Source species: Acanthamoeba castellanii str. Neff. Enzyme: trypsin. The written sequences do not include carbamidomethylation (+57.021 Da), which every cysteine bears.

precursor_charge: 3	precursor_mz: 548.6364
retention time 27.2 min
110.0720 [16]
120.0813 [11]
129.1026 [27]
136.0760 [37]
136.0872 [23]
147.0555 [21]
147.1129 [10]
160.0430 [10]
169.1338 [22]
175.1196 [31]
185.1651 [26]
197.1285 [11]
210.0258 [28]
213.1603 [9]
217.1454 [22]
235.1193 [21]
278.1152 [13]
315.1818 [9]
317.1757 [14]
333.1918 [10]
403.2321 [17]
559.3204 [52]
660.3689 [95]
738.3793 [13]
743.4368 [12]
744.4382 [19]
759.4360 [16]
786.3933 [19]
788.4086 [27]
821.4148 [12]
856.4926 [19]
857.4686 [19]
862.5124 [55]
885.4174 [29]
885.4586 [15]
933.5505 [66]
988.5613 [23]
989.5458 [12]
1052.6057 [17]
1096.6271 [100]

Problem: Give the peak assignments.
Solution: 175.12 (y1) | 403.23 (y3) | 559.32 (y5) | 660.37 (y6) | 759.44 (y7) | 856.49 (y8) | 1052.61 (y10) | 278.12 (b2) | 788.41 (b6) | 885.46 (b7) | 857.47 (a7) | 136.08 (immonium Y)

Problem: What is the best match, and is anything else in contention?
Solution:
- YNWKPVPVTGVIDR (99%)

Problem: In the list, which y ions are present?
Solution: y1, y3, y5, y6, y7, y8 and y10.

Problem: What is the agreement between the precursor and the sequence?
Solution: The error is +2.6 ppm, given a calculated m/z of 548.6350.

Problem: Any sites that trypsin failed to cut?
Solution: No, none.